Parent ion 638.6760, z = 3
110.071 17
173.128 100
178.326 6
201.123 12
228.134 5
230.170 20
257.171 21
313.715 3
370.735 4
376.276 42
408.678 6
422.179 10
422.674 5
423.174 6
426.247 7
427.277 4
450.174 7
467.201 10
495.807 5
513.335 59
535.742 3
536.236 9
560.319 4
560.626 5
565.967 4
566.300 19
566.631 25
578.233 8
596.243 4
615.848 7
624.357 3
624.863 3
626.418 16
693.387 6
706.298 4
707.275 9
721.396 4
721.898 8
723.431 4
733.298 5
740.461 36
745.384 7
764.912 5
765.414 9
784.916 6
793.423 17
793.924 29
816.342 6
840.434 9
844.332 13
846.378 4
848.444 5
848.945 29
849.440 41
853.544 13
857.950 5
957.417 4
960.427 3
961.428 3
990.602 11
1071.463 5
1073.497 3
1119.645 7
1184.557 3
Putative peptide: TVQGSGHQEHINIHK(+229.16)
How sure: 99%
Mods: a TMT 6/10/11-plex tag on K15; Theoretical neutral mass: 1913.0070 Da; Explained intensity: 70%; Bond coverage: 12 of 14; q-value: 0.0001; From protein: Src substrate cortactin (CTTN, Q14247); Residues: 43-57; Taxon: Homo sapiens
Fragment ions: 110.071 immonium H, 173.128 a2, 201.123 b2, 228.134 int VQ, 230.170 tag ion, 257.171 y2^2+, 313.715 y3^2+, 370.735 y4^2+, 376.276 y1, 427.277 y5^2+, 495.807 y6^2+, 513.335 y2, 615.848 y8-17^2+, 624.357 y8^2+, 624.863 y8^2+ isotope, 626.418 y3, 721.396 y10^2+, 723.431 y4-17, 740.461 y4, 764.912 y11^2+, 765.414 y11^2+ isotope, 784.916 y12-17^2+, 793.423 y12^2+, 793.924 y12^2+ isotope, 848.444 y13-18^2+, 848.945 y13-17^2+, 849.440 y13-17^2+ isotope, 853.544 y5, 990.602 y6, 1119.645 y7

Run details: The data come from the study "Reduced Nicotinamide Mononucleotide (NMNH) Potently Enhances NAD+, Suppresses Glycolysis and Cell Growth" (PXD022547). The origin of the sample is Homo sapiens. Conditions of this sample: material: cultured cells. Digestion enzyme: trypsin. MS2 spectra: HCD, acquired on Orbitrap Fusion Lumos.